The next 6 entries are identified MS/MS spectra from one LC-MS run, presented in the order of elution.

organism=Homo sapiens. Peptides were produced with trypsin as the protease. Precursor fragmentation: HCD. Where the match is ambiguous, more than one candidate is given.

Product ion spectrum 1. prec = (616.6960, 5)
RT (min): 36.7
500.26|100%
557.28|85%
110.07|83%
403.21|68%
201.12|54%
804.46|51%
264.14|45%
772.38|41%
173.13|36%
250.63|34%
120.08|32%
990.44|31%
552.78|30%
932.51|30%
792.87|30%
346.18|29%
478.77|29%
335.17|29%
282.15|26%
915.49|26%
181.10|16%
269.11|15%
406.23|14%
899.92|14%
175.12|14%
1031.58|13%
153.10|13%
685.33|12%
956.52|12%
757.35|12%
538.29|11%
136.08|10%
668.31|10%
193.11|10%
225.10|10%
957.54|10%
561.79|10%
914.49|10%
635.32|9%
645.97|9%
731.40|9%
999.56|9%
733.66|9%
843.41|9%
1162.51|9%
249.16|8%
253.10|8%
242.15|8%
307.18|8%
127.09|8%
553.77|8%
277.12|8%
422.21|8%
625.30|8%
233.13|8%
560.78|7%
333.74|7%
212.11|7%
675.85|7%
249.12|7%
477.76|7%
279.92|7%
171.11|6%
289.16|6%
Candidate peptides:
- HMLRPAGGGGSTFEDAVDH[Oxidation]LATASQGPGGGGR - probable
Modifications: oxidation on H19 | Bond coverage: 16 of 31 | Residues the ladder does not order: H1-M2, L3-R4, P5-T12, E14-D15, V17-D18, H19-T22
Fragment matches: 500.26 [y6]; 557.28 [y7]; 110.07 [Imm-H]; 403.21 [y5]; 772.38 [y9]; 250.63 [y6++]; 120.08 [Imm-F]; 552.78 [b12-H2O++]; 792.87 [b16++]; 346.18 [y4]; 269.11 [b2]; 899.92 [b18++]; 175.12 [y1]; 685.33 [y8]; 757.35 [b15++]; 538.29 [b4]; 668.31 [y8-NH3]; 561.79 [b12++]; 635.32 [b13++]; 843.41 [y10]; 277.12 [FE internal]; 422.21 [y10++]; 212.11 [GPG internal]; 249.12 [TF internal]; 171.11 [AV internal]; 289.16 [y3]

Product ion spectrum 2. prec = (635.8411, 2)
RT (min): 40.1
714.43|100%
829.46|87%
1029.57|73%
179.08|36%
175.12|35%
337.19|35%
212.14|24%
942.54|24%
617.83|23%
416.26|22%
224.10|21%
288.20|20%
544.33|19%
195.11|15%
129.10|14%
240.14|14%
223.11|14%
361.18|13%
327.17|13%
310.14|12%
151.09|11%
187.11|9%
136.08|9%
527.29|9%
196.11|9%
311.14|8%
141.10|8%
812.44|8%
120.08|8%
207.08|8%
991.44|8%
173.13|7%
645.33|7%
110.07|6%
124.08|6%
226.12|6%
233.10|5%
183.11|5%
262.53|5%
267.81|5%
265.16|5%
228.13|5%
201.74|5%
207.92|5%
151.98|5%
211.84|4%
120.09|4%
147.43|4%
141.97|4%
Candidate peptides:
- [Acetyl]-QASLDGLQQLR - confident
Modifications: acetylation on the N-terminus | Bond coverage: 8 of 10 | Residues the ladder does not order: Q1-A2, G6-L7
Fragment matches: 714.43 [y6]; 829.46 [y7]; 1029.57 [y9]; 175.12 [y1]; 942.54 [y8]; 416.26 [y3]; 224.10 [b2-H2O]; 288.20 [y2]; 544.33 [y4]; 527.29 [y4-NH3]; 311.14 [b3-H2O]; 812.44 [y7-NH3]

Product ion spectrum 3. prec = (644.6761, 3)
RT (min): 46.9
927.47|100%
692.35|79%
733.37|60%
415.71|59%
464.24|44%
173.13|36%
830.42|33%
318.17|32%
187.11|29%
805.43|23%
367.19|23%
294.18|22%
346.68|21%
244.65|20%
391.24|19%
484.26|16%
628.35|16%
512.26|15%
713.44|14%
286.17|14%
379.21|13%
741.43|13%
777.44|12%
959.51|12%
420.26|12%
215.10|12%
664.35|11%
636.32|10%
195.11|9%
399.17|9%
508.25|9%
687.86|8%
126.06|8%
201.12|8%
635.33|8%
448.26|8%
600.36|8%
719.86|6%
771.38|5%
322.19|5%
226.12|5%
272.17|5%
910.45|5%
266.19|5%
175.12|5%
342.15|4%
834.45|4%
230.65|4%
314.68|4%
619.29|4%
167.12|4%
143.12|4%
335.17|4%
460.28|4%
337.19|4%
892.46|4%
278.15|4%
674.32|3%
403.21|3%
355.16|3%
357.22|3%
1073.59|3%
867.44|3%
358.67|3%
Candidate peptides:
- SLPPVPPM[Oxidation]GLPPPQEFGR - confident
Modifications: oxidation on M8 | Bond coverage: 10 of 17 | Residues the ladder does not order: S1-L2, P3-V5, P6-G9, F16-G17
Fragment matches: 927.47 [y8]; 733.37 [y6]; 415.71 [y7++]; 464.24 [y8++]; 173.13 [a2]; 830.42 [y7]; 367.19 [y6++]; 294.18 [PPV internal]; 391.24 [PPVP internal]; 512.26 [PPM[Oxidation]GL internal]; 379.21 [y3]; 636.32 [y5]; 195.11 [PP internal]; 399.17 [PPM[Oxidation]G internal]; 508.25 [y4]; 687.86 [y13-CH4SO++]; 201.12 [b2]; 635.33 [PPVPPM[Oxidation] internal]; 719.86 [y13++]; 226.12 [PQ internal]; 910.45 [y8-NH3]; 175.12 [y1]; 342.15 [PPM[Oxidation] internal]; 619.29 [y5-NH3]; 167.12 [PP-CO internal]; 892.46 [b9]; 355.16 [PQE internal]; 358.67 [y6-NH3++]

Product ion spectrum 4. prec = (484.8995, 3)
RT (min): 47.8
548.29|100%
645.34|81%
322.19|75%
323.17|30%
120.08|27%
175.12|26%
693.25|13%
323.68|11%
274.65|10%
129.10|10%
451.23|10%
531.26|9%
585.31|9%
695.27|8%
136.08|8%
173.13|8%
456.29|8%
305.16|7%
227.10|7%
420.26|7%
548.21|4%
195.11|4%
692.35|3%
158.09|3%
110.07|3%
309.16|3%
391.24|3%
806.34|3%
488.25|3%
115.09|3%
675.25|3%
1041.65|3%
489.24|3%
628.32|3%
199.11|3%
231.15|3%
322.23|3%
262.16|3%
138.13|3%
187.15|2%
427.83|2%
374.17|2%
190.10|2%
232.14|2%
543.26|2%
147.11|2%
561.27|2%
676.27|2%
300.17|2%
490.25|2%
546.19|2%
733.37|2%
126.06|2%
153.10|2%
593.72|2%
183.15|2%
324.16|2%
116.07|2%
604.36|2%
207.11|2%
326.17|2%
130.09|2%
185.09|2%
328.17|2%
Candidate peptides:
- [Carbamyl]-KC[Carbamidomethyl]ESFLPPEFR - probable
Modifications: carbamylation on the N-terminus and carbamidomethylation on C2 | Bond coverage: 6 of 10 | Residues the ladder does not order: K1-S4, F5-L6
Fragment matches: 548.29 [y4]; 645.34 [y5]; 322.19 [y2]; 323.17 [y5++]; 120.08 [Imm-F]; 175.12 [y1]; 274.65 [y4++]; 451.23 [y3]; 531.26 [y4-NH3]; 305.16 [y2-NH3]; 227.10 [PE internal]; 548.21 [b4]; 195.11 [PP internal]; 158.09 [y1-NH3]; 488.25 [y8-NH3++]; 199.11 [PE-CO internal]; 374.17 [PEF internal]; 324.16 [PPE internal]

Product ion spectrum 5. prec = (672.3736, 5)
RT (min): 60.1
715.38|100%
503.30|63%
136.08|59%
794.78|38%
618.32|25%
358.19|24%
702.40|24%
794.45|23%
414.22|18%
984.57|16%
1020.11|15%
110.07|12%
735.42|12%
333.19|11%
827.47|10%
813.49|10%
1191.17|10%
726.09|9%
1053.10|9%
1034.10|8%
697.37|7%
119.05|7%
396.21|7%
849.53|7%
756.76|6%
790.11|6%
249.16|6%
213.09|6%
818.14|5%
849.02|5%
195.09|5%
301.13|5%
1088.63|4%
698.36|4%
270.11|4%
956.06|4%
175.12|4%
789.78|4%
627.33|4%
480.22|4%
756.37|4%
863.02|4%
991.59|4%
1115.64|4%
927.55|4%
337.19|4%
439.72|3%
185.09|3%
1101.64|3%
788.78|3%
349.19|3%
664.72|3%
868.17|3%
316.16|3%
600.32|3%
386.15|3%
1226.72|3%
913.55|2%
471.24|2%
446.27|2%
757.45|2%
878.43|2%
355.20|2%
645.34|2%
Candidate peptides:
- IYHGGVEPSLRKVVWRYLLNVYPDGLTGR - probable
Modifications: none | Bond coverage: 12 of 28 | Residues the ladder does not order: I1-H3, G5-V6, P8-N20, T27-G28
Fragment matches: 715.38 [y7]; 503.30 [y5]; 136.08 [Imm-Y]; 794.78 [b20+++ isotope]; 618.32 [y6]; 358.19 [y7++]; 794.45 [b20+++]; 414.22 [b3]; 110.07 [Imm-H]; 333.19 [y3]; 827.47 [b21+++]; 1191.17 [b20++]; 697.37 [y7-H2O]; 396.21 [b3-H2O]; 249.16 [a2]; 213.09 [PD internal]; 195.09 [HG internal]; 301.13 [YH internal]; 270.11 [PDG internal]; 175.12 [y1]; 627.33 [b6]; 756.37 [b7]; 439.72 [y8++]; 185.09 [PS internal]; 349.19 [y7-H2O++]; 868.17 [y22+++]; 316.16 [y3-NH3]; 600.32 [y6-H2O]; 471.24 [b4]; 446.27 [y4]

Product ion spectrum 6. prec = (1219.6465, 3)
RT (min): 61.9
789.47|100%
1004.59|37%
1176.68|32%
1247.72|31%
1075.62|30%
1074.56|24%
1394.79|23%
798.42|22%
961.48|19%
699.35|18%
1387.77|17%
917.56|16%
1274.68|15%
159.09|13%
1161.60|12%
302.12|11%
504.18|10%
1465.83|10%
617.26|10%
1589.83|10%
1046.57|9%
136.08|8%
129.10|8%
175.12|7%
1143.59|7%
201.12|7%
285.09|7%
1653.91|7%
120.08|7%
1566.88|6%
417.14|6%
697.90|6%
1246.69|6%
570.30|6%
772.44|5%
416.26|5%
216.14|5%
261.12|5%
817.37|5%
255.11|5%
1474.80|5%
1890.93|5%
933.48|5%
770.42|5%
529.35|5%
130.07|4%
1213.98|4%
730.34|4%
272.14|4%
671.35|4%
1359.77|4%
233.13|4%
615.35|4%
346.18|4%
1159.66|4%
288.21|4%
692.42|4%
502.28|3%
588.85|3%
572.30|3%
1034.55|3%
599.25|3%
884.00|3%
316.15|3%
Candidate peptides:
- DRLGQEVYLSLLSDWDLSTAFATASKPYLQLR - confident
Modifications: none | Bond coverage: 26 of 31 | Residues the ladder does not order: D1-R2, L3-Q5, W15-D16, T23-A24
Fragment matches: 789.47 [y6]; 1004.59 [y8]; 1176.68 [y10]; 1247.72 [y11]; 1074.56 [b9]; 1394.79 [y12]; 798.42 [b7]; 961.48 [b8]; 699.35 [b6]; 1387.77 [b12]; 917.56 [y7]; 1274.68 [b11]; 159.09 [Imm-W]; 1161.60 [b10]; 302.12 [DW internal]; 504.18 [SDWD internal]; 1465.83 [y13]; 1589.83 [b14]; 1046.57 [a9]; 136.08 [Imm-Y]; 175.12 [y1]; 1143.59 [b10-H2O]; 201.12 [LS internal]; 1653.91 [y15]; 120.08 [Imm-F]; 1566.88 [y14]; 417.14 [DWD internal]; 697.90 [y12++]; 1246.69 [a11]; 570.30 [b5]; 772.44 [y6-NH3]; 416.26 [y3]; 216.14 [SK internal]; 261.12 [PY internal]; 255.11 [b2-NH3]; 1474.80 [b13]; 1890.93 [b16]; 933.48 [a8]; 770.42 [a7]; 529.35 [y4]; 1213.98 [p-NH3+++]; 272.14 [b2]; 671.35 [a6]; 1359.77 [a12]; 233.13 [PY-CO internal]; 615.35 [y11-H2O++]; 1159.66 [y10-NH3]; 288.21 [y2]; 692.42 [y5]; 588.85 [y10++]; 572.30 [b10-H2O++]; 1034.55 [y18++]; 884.00 [y16++]; 316.15 [LSD internal]